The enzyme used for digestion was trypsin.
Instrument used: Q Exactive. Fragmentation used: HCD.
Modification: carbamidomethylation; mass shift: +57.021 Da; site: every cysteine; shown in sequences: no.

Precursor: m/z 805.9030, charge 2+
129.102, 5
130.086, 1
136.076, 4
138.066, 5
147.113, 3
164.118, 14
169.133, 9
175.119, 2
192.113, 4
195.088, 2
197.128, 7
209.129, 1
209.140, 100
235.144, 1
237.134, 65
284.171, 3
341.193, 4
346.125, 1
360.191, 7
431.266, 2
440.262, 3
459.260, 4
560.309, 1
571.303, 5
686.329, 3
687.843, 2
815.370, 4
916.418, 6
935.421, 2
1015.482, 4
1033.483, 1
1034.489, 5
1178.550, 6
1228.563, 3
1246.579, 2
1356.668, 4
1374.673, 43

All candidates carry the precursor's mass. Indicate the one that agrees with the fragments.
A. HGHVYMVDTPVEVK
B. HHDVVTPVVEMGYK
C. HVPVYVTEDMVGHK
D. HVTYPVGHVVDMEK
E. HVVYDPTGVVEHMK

C = HVPVYVTEDMVGHK. Count of matched b and y ions: 2 for A, 1 for B, 13 for C, 4 for D and 4 for E.

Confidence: 0.99
Peak annotations:
129.102 y1-H2O
130.086 y1-NH3
136.076 imm(Y)
147.113 y1
169.133 int(VP-CO)
195.088 int(GH)
197.128 int(VP)
209.140 a2
237.134 b2
284.171 y2
341.193 y3
346.125 int(TED)
360.191 int(PVY)
440.262 y4
459.260 int(VPVY)
560.309 int(PVYVT)
571.303 y5
686.329 y6
687.843 y12²⁺
815.370 y7
916.418 y8
1015.482 y9
1178.550 y10
1356.668 y12-H2O
1374.673 y12